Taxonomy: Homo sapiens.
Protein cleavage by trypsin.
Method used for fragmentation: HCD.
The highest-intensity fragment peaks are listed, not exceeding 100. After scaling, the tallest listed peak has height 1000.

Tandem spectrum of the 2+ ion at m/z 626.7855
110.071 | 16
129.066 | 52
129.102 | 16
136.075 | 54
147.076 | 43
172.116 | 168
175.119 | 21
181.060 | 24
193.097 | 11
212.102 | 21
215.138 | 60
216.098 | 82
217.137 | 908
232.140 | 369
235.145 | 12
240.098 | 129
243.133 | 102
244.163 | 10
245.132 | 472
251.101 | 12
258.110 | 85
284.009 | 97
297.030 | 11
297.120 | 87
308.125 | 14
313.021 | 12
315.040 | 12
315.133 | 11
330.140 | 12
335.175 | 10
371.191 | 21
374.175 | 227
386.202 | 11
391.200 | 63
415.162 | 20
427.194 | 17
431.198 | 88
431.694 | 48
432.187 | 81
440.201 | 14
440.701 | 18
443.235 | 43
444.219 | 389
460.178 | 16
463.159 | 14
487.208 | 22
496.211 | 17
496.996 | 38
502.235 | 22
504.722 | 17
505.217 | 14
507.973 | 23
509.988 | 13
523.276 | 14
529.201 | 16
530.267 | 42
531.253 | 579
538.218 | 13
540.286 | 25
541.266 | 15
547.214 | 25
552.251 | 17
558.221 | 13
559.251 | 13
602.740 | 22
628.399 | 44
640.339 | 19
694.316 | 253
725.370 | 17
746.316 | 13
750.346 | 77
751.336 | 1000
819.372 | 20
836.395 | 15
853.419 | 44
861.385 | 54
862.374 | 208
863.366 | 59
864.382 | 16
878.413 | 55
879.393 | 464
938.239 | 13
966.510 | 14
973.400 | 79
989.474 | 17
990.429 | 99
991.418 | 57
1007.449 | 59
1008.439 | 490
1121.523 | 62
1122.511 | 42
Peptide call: MLEQGYSPN(deam)GR
Match probability: 0.99
Modifications: deamidation on N9
Monoisotopic mass: 1251.5554 Da
Precursor error: +0.8 ppm
Cleavages seen: 9 of 10
Organism: Homo sapiens
Neutral mass: 1251.556 Da
Order not shown by the fragments: P8-N9
Ion assignments: {"136.08": "imm Y", "175.12": "y1+", "215.14": "int(LE-CO)", "217.14": "a2+", "232.14": "y2+", "240.10": "int(EQ-H2O)", "243.13": "int(LE)", "245.13": "b2+", "251.10": "int(YS)", "258.11": "int(EQ)", "297.12": "int(EQG-H2O)", "308.13": "int(GYS)", "315.13": "int(EQG)", "330.14": "y3-NH3+", "371.19": "int(LEQ)", "374.18": "b3+", "427.19": "y4-NH3+", "431.20": "y8-H2O++", "440.20": "y8++", "444.22": "y4+", "496.21": "y9-NH3++", "502.24": "b4+", "504.72": "y9++", "531.25": "y5+", "559.25": "b5+", "694.32": "y6+", "751.34": "y7+", "861.39": "y8-H2O+", "862.37": "y8-NH3+", "879.39": "y8+", "990.43": "y9-H2O+", "991.42": "y9-NH3+", "1008.44": "y9+", "1121.52": "y10+"}